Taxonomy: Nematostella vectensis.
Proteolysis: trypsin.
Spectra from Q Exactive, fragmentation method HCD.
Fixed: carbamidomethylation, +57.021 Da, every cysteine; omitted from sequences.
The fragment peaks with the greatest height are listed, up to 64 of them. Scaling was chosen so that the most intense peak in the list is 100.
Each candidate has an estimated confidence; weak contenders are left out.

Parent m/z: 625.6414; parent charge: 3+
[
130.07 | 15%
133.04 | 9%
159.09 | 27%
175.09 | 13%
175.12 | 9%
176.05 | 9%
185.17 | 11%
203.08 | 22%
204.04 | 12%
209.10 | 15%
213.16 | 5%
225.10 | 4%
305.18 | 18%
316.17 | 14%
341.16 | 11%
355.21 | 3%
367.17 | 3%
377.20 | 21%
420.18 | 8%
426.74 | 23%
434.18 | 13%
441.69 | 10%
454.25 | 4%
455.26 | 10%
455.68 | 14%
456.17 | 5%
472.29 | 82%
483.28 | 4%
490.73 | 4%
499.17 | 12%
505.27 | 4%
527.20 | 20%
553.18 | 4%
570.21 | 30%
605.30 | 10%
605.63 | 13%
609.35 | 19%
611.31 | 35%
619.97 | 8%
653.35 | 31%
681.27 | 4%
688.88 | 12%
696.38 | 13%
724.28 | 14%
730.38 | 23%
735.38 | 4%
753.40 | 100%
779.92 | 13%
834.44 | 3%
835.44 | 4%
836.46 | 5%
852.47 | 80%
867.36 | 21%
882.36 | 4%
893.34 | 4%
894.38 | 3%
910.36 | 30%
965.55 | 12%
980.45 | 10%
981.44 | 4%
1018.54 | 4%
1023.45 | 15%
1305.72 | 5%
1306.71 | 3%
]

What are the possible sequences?
- (carb)-CGTHAPGWIVGSHPSLR [highly likely]

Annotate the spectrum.
133.04: Imm-C(cam), 159.09: Imm-W, 175.12: y_1, 176.05: a_1, 185.17: internal IV-CO, 204.04: b_1, 209.10: internal HA, 213.16: internal IV, 225.10: internal SH, 305.18: y_5++, 341.16: internal PGW, 367.17: internal GTHA, 377.20: y_7++, 426.74: y_8++, 454.25: internal PGWI, 455.26: y_4-NH3, 455.68: b_8++, 472.29: y_4, 483.28: y_9++, 499.17: b_4, 505.27: y_14+++, 570.21: b_5, 609.35: y_5, 619.97: parent-NH3+++, 653.35: y_12++, 688.88: y_13++, 696.38: y_6, 724.28: b_7, 735.38: y_7-H2O, 753.40: y_7, 835.44: y_8-NH3, 852.47: y_8, 910.36: b_8, 965.55: y_9, 1023.45: b_9